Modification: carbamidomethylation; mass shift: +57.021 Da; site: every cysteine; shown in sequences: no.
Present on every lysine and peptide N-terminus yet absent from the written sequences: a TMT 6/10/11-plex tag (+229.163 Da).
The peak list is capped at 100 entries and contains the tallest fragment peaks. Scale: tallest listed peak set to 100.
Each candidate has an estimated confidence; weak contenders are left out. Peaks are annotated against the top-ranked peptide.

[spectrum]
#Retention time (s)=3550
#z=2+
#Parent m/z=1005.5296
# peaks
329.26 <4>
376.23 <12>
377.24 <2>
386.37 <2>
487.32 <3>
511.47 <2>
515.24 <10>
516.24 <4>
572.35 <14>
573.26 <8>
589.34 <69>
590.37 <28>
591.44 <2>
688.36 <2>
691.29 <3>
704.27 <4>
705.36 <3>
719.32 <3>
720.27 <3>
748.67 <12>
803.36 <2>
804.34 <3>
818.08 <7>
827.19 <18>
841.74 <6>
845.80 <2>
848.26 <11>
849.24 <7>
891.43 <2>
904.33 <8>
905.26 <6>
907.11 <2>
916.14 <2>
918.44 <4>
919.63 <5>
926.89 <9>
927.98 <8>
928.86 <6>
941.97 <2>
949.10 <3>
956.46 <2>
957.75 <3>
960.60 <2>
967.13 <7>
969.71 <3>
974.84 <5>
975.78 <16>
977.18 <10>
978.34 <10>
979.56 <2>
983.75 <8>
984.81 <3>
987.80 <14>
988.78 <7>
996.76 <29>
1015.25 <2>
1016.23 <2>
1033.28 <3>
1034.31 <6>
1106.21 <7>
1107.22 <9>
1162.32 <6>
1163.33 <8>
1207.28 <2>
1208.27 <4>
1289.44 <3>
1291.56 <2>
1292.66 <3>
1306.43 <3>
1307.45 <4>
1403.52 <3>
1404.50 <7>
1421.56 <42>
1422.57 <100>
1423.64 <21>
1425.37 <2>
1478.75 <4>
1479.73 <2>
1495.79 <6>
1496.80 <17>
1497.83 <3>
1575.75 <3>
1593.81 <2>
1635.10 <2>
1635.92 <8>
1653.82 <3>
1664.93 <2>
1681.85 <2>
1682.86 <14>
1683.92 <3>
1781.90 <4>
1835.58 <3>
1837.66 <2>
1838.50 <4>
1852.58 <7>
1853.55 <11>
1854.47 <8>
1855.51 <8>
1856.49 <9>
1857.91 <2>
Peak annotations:
mz,ion
376.23,y1 +K
589.34,y3 +GR
704.27,y4 +D
803.36,y5 +V
1291.56,y9
1495.79,y11 +GF
748.67,y11++
1681.85,y13 +GE
329.26,b1 +V
515.24,b3 +GE
719.32,b5 +GF
848.26,b6 +E
1421.56,b11
1403.52,b11-H2O
487.32,a3
691.29,a5
572.35,b4 or y3-NH3
996.76,precursor-H2O++
377.24,y1 isotope
516.24,b3 isotope
590.37,y3 isotope
705.36,y4 isotope
849.24,b6 isotope
Top hit: VGEGFEEETVDGRK
Posterior probability: 99%
Alternatives: nothing close
Modifications: only the fixed ones
Chemical formula: C81[13C]8H142N20[15N]2O30
Precursor mass error: -1.2 ppm
Share of listed intensity explained: 35%
Source protein: Cellular retinoic acid-binding protein 1 (CRABP1, P29762)
Protein positions: 68-81
Species: Homo sapiens
Order taken from the database: G2-E3, G4-F5, E7-T9, G12-R13

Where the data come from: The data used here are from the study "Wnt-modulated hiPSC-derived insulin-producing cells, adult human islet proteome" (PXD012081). Organism: Homo sapiens. Recorded for this sample: run type: fraction series; material: hiPSC-derived pancreatic endocrine cells and adult pancreatic islets (mixed in TMT pool); extract: basic pH reversed-phase peptide fraction. The enzyme used for digestion was trypsin. Data were collected with CID fragmentation on Orbitrap Fusion. Fragment masses are of low resolution, good to about 0.5 m/z.